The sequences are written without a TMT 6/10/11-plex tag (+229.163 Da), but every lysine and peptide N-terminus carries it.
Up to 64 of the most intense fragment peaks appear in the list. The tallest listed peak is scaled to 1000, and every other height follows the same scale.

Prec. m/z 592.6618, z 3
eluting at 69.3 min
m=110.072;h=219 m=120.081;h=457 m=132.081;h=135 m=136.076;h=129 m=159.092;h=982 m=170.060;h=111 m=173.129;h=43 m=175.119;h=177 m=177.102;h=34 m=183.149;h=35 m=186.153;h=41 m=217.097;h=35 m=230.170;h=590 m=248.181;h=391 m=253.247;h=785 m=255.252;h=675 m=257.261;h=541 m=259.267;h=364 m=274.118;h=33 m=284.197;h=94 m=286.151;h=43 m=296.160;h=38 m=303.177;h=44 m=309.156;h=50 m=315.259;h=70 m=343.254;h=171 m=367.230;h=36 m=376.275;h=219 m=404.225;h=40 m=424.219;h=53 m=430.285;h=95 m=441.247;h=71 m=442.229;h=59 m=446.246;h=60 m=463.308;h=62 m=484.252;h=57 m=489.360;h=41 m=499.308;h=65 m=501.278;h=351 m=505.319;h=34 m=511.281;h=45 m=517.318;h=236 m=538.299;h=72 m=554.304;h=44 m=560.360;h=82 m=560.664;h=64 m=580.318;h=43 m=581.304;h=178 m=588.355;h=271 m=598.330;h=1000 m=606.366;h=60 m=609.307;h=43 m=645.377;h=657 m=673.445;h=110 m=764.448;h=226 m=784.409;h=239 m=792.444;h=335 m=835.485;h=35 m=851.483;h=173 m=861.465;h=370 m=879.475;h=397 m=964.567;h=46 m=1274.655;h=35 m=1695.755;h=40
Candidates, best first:
  LSSAGFSIWPPTQR [near certain, 99%]
Modified residues: only the fixed ones
Molecular formula: C79[13C]4H127N20[15N]O22
Explained intensity: 60%
Bonds covered: 13 of 13
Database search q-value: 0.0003
Precursor neutral mass: 1774.964 Da
Order not fixed by the main ion series: none
Fragment annotation: y1 = 175.119; y2 = 303.177; y3 = 404.225; y4 = 501.278; y5 = 598.330; y6 = 784.409; b1 = 343.254; b2 = 430.285; b3 = 517.318; b4 = 588.355; b5 = 645.377; b6 = 792.444; b7 = 879.475; y2-NH3 = 286.151; y4-NH3 = 484.252; y5-H2O = 580.318; y5-NH3 = 581.304; b3-H2O = 499.308; b7-H2O = 861.465; a1 = 315.259; a4 = 560.360; a6 = 764.448; a7 = 851.483; int(PPT) = 296.160; int(PPTQ) = 424.219; imm(F) = 120.081; imm(W) = 159.092; whole tag = 230.170

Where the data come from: The origin of the sample is Lathyrus oleraceus subsp. oleraceus. Experimental condition: material: seed protein isolate. Digest: trypsin. Acquired on Q Exactive.